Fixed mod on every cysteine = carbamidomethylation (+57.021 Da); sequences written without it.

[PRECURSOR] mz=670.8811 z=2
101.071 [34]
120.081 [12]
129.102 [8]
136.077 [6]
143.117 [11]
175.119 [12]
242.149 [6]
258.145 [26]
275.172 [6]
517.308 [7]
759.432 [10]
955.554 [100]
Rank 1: SGIQPVEIASALR (good)
Mass error: +1.3 ppm
Intensity explained: 82%
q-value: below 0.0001
Measured neutral mass: 1339.748 Da
Order taken from the database: S1-I3, P5-V6, E7-I8, A9-L12
What each peak is: y1+ (175.12) | y5+ (517.31) | y7+ (759.43) | y9+ (955.55) | b3+ (258.15) | IQ internal (242.15) | immonium Q (101.07)

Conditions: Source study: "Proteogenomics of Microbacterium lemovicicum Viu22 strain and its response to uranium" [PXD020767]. Sample from Microbacterium sp. LEw-1055. Sample conditions: strain: Viu22. Digestion enzyme: trypsin. The instrument used was Q Exactive HF.